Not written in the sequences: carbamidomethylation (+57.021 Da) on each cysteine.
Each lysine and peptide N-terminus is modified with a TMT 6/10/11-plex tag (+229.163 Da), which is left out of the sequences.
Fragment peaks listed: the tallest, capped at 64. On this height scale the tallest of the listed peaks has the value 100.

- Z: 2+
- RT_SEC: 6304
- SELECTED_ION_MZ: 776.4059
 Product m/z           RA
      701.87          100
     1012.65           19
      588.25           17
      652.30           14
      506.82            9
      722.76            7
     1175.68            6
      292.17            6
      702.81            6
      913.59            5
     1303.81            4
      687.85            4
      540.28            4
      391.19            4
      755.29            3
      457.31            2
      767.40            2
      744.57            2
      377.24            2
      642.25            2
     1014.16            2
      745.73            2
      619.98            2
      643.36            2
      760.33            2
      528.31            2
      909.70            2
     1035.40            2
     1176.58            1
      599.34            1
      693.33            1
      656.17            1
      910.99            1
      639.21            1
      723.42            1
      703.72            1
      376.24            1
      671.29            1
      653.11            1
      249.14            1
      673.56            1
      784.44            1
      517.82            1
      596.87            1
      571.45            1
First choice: VAQQQEVYQVM [0.90]
Calculated monoisotopic mass: 1550.7966 Da | Explained intensity: 17% | Bond coverage: 4 of 10 | From protein: Uncharacterized protein (PAPYR_829, A0ABQ8UW42) | Organism: Paratrimastix pyriformis | Residues the ladder does not order: V1-E6, V10-M11
Fragment matches:
377.24 → y3+
540.28 → y4+
913.59 → b6+
1012.65 → b7+
1175.68 → b8+
1176.58 → b8+ 13C
1303.81 → b9+

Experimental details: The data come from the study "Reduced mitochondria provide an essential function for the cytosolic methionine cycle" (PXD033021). Sampled organism(s): Paratrimastix pyriformis. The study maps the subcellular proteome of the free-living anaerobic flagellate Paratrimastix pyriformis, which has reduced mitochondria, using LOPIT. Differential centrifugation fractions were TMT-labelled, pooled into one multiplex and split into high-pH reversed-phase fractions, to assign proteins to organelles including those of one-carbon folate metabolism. Sample details: material: cells; tmt channels: differential centrifugation subcellular fractions (LOPIT). enzyme=trypsin. The measurements used Orbitrap Fusion as the mass spectrometer and CID for fragmentation. MS2 resolution: low (0.5 m/z tolerance).